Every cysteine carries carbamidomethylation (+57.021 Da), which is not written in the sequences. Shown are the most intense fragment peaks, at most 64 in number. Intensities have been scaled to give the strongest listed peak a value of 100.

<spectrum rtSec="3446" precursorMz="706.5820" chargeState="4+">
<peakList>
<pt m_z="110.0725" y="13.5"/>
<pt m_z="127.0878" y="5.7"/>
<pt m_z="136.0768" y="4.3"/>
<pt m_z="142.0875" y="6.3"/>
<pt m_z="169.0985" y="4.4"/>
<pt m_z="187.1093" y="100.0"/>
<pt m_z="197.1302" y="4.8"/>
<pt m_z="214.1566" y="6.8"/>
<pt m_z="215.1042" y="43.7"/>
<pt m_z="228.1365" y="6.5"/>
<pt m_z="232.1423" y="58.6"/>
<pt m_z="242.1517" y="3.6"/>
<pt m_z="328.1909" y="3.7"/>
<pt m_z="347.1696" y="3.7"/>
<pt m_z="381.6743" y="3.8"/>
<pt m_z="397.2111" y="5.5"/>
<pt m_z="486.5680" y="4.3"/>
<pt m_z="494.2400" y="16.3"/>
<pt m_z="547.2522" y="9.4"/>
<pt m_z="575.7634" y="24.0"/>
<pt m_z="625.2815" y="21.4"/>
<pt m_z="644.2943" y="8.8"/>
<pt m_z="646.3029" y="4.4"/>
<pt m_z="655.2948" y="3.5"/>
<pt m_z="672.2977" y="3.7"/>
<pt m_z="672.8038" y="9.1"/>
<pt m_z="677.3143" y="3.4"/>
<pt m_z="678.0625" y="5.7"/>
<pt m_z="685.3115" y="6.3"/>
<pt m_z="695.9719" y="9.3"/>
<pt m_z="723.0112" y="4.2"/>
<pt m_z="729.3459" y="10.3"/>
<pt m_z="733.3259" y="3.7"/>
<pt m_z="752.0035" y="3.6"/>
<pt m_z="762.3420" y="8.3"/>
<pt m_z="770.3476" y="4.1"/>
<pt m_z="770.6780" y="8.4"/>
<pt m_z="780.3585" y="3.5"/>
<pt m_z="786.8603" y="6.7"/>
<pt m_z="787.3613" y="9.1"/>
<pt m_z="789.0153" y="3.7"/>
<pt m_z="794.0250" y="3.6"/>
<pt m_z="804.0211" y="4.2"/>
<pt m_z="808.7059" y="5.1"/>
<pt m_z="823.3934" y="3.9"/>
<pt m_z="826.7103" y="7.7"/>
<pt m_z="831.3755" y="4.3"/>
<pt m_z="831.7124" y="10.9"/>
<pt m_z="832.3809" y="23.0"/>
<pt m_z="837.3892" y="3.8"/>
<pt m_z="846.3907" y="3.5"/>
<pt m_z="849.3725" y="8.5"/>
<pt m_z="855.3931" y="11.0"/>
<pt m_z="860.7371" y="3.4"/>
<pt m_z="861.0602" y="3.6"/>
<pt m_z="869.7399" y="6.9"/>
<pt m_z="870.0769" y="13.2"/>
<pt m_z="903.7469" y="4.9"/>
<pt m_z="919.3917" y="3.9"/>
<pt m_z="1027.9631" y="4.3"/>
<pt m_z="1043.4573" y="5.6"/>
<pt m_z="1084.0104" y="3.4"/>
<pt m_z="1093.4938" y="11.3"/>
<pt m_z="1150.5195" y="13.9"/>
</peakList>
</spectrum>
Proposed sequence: VLCVQIAGLCHDLGHGPFSHMFDGR, 90%
Modified residues: only the fixed ones; Elemental formula: C123H187N37O34S3; Precursor error: -7.6 ppm; Matched intensity: 41%; Bonds covered: 13 of 24; Protein match: Deoxynucleoside triphosphate triphosphohydrolase SAMHD1 (SAMHD1, Q9Y3Z3); Protein's organism: Homo sapiens
Assignments:
mz,ion
232.1423,y(2)
575.7634,y(10)^2
625.2815,y(5)
494.2400,y(4)
1150.5195,y(10)
110.0725,H immonium
1093.4938,y(9)
855.3931,y(15)^2
729.3459,y(13)^2
547.2522,y(9)^2
787.3613,y(14)^2 isotope
672.8038,y(12)^2
644.2943,y(11)^2
849.3725,y(7)
762.3420,y(6)
786.8603,y(14)^2
486.5680,y(13)^3
381.6743,y(6)^2
347.1696,y(3)
242.1517,internal IAG
846.3907,y(15)-18^2

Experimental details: Sample: Homo sapiens. Fragmentation used: HCD.